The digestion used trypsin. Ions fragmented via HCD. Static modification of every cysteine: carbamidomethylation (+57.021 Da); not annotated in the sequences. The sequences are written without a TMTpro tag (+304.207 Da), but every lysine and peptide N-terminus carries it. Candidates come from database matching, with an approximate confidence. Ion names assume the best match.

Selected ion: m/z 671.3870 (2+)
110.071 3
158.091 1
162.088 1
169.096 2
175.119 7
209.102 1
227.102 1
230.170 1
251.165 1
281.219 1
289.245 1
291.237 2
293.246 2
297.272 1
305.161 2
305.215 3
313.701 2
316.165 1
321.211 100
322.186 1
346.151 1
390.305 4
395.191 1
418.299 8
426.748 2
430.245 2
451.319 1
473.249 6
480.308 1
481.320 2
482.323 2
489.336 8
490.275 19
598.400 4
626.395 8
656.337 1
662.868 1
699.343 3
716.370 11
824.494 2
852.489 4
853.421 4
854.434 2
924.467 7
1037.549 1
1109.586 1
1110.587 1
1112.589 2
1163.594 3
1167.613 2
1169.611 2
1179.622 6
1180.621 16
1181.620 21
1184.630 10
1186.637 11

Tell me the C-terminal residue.
R = arginine.

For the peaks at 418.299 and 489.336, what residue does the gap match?
A residue mass of 71.037, that of alanine (A), matches the observed gap of 71.037.

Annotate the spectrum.
175.119: y1 +R | 322.186: y2 +F | 490.275: y4 +PA | 716.370: y6 +PE | 853.421: y7 +H | 924.467: y8 +A | 418.299: b1 +I | 489.336: b2 +A | 626.395: b3 +H | 852.489: b5 +PE | 426.748: b5^2+ | 158.091: y1-NH3 | 305.161: y2-NH3 | 473.249: y4-NH3 | 699.343: y6-NH3 | 390.305: a1 | 598.400: a3 | 824.494: a5 | 662.868: precursor-NH3^2+ | 316.165: internal PAF | 395.191: internal PEPA | 110.071: immonium H | 305.215: tag ion

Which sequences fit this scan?
IAHPEPAFR (90%)

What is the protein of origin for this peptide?
Mitochondrial intermediate peptidase (MIPEP, Q99797), residues 127 to 135.

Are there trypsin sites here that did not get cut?
Count: 0.

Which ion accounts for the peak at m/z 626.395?
The ion at m/z 626.395 is b3, corresponding to the first 3 residues (IAH), charge 1+.